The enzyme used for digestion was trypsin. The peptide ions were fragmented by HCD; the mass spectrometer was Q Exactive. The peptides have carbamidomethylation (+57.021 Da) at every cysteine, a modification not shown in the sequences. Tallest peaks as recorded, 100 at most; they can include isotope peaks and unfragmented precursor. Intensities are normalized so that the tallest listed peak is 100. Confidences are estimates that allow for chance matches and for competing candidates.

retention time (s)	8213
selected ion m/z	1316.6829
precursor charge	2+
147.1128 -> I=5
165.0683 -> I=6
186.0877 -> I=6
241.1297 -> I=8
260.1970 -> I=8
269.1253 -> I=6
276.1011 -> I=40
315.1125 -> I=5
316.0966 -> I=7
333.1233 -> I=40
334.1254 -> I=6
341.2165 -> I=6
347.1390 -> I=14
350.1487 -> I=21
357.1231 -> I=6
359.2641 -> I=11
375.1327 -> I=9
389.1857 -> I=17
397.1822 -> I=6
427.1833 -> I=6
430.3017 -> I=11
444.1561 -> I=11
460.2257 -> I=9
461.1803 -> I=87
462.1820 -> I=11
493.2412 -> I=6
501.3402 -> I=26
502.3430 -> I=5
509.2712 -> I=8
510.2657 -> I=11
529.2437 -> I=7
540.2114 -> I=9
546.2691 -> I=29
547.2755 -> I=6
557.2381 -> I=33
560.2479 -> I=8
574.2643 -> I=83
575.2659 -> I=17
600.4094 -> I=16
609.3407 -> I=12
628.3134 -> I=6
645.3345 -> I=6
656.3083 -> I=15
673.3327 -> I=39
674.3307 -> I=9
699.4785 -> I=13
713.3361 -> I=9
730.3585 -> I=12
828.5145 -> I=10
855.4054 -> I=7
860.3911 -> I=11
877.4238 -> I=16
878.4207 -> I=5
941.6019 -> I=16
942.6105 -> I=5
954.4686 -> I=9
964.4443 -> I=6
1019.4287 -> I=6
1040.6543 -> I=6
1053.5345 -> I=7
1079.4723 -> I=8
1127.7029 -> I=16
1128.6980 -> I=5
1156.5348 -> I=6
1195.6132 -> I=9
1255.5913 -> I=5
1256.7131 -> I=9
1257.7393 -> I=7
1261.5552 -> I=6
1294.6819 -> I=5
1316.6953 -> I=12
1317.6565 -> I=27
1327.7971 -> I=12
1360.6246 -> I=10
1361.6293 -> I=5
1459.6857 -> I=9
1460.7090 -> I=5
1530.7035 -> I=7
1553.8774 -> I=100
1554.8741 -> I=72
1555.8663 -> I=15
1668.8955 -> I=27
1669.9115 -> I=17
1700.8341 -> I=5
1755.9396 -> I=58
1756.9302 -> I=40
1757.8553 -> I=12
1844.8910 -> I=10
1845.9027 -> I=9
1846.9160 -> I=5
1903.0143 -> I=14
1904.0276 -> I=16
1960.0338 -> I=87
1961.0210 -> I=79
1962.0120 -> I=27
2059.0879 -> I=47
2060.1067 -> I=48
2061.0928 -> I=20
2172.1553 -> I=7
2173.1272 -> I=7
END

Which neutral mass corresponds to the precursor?
Using (m/z − 1.00728) × 2, the mass is 2631.351 Da.

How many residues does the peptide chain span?
A total of 25 residues.

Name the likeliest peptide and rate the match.
NAM(ox)QIVGFSDPEAESVLEVVAAVLK (firm, 99%)

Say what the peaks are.
147.1128 y1; 186.0877 b2; 260.1970 y2; 269.1253 b3-CH4SO; 276.1011 internal M(ox)Q; 315.1125 b3-H2O; 316.0966 b3-NH3; 333.1233 b3; 334.1254 b3 isotope; 341.2165 internal QIV; 347.1390 internal AM(ox)Q; 359.2641 y3; 389.1857 internal M(ox)QI; 397.1822 b4-CH4SO; 427.1833 internal PEAE; 430.3017 y4; 444.1561 b4-NH3; 460.2257 internal AM(ox)QI; 461.1803 b4; 462.1820 b4 isotope; 501.3402 y5; 502.3430 y5 isotope; 510.2657 b5-CH4SO; 546.2691 a5; 547.2755 a5 isotope; 557.2381 b5-NH3; 574.2643 b5; 575.2659 b5 isotope; 600.4094 y6; 645.3345 a6; 656.3083 b6-NH3; 673.3327 b6; 674.3307 b6 isotope; 699.4785 y7; 713.3361 b7-NH3; 730.3585 b7; 828.5145 y8; 860.3911 b8-NH3; 877.4238 b8; 878.4207 b8 isotope; 941.6019 y9; 942.6105 y9 isotope; 964.4443 b9; 1040.6543 y10; 1079.4723 b10; 1127.7029 y11; 1128.6980 y11 isotope; 1327.7971 y13; 1553.8774 y15; 1554.8741 y15 isotope; 1555.8663 y15 2nd isotope; 1668.8955 y16; 1669.9115 y16 isotope; 1755.9396 y17; 1756.9302 y17 isotope; 1903.0143 y18; 1904.0276 y18 isotope; 1960.0338 y19; 1961.0210 y19 isotope; 1962.0120 y19 2nd isotope; 2059.0879 y20; 2060.1067 y20 isotope; 2061.0928 y20 2nd isotope; 2172.1553 y21

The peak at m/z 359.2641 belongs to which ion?
That's y3 at m/z 359.2641, in other words the last 3 residues (VLK), charge 1+.

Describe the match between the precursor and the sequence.
Expected m/z 1316.6806; deviation +1.8 ppm.